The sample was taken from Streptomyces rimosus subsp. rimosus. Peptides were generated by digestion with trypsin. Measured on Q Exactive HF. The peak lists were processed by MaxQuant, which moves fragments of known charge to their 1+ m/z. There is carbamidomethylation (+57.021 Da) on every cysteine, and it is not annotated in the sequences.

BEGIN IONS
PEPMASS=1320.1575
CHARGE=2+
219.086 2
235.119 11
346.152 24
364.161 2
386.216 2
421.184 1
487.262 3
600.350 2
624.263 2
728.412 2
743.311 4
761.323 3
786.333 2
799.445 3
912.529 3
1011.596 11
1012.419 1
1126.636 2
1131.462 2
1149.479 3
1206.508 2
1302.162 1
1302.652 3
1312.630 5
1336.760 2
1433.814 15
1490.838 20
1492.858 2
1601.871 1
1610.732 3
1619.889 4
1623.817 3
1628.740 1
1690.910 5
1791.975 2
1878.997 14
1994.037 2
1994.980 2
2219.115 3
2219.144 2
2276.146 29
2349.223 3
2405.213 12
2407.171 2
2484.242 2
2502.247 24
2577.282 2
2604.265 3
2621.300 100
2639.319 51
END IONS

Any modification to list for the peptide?
The answer is no.

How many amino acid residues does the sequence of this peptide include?
26 residues.

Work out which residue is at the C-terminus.
Arginine, i.e. R.

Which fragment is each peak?
m/z 386.216: y4
m/z 487.262: y5
m/z 600.350: y6
m/z 728.412: y7
m/z 799.445: y8
m/z 912.529: y9
m/z 1011.596: y10
m/z 1126.636: y11
m/z 1336.760: y13
m/z 1433.814: y14
m/z 1490.838: y15
m/z 1619.889: y16
m/z 1690.910: y17
m/z 1791.975: y18
m/z 1878.997: y19
m/z 1994.037: y20
m/z 2219.144: y22
m/z 2276.146: y23
m/z 2405.213: y24
m/z 2502.247: y25
m/z 235.119: b2
m/z 364.161: b3
m/z 421.184: b4
m/z 761.323: b7
m/z 1149.479: b11
m/z 1206.508: b12
m/z 1628.740: b16
m/z 1601.871: y16-H2O
m/z 2484.242: y25-H2O
m/z 346.152: b3-H2O
m/z 743.311: b7-H2O
m/z 1131.462: b11-H2O
m/z 1610.732: b16-H2O
m/z 2639.319: p
m/z 624.263: internal PEGPQD

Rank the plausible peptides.
HPEGPQDSTAEGPPLDVLAQLTGGPR
Confidence in the match: 99%

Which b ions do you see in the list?
b2, b3, b4, b7, b11, b12 and b16.

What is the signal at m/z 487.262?
m/z 487.262 is due to y5, that is, the last 5 residues (TGGPR), charge 1+.

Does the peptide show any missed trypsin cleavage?
None.

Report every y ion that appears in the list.
y4, y5, y6, y7, y8, y9, y10, y11, y13, y14, y15, y16, y17, y18, y19, y20, y22, y23, y24 and y25.